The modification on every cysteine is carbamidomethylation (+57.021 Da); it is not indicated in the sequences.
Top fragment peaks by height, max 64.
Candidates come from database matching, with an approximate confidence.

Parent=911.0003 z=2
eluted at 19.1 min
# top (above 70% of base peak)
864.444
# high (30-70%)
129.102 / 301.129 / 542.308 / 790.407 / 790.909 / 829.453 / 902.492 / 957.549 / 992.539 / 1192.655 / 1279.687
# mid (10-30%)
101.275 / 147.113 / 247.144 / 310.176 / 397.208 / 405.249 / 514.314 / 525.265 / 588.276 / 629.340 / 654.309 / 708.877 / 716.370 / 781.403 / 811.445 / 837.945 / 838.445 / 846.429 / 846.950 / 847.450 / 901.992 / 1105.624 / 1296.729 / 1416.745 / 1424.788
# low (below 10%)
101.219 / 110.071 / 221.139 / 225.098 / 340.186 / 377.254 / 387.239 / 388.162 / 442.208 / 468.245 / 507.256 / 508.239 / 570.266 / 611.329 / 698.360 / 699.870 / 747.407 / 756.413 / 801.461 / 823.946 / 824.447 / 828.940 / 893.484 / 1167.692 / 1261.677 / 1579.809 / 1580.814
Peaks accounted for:
  110.071 immonium H
  129.102 y1-18
  147.113 y1
  225.098 int(HS)
  301.129 int(YH)
  310.176 y2
  340.186 int(PLE)
  377.254 a3
  387.239 b3-18
  388.162 int(YHS)
  397.208 y3
  405.249 b3
  468.245 int(PLEQ)
  507.256 y4-18
  508.239 y4-17
  514.314 a4
  525.265 y4
  542.308 b4
  611.329 b5-18
  629.340 b5
  654.309 y5
  698.360 b6-18
  699.870 y12-18(2+)
  708.877 y12(2+)
  716.370 b6
  747.407 b13-18(2+)
  756.413 b13(2+)
  781.403 y13-18(2+)
  790.407 y13(2+)
  790.909 y13(2+) M+1
  801.461 a7
  811.445 b7-18
  828.940 b14-18(2+)
  829.453 b7
  837.945 b14(2+)
  838.445 b14(2+) M+1
  846.429 y7-18
  846.950 y14(2+)
  847.450 y14(2+) M+1
  864.444 y7
  901.992 p-18(2+)
  902.492 p-17(2+)
  957.549 b8
  992.539 y8
  1105.624 y9
  1167.692 b10
  1192.655 y10
  1261.677 y11-18
  1279.687 y11
  1296.729 b11
  1416.745 y12
  1424.788 b12
  1579.809 y13
  1580.814 y13 M+1
Best candidate: KIYHSSIKPLEQSYK
Confidence: very high
Alternatives: n/a
Mods: none | Precursor error: +1.5 ppm | Explained intensity: 93% | Backbone bonds with an ion: 13 of 14 | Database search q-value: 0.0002 | Protein's organism: Homo sapiens | Precursor neutral mass: 1819.986 Da

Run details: Source species: Homo sapiens. Experimental condition: material: right atrium biopsy; clinical group: mitral valve regurgitation; fraction: 11. Proteolysis: trypsin. The instrument was Q Exactive, and the fragmentation method was HCD.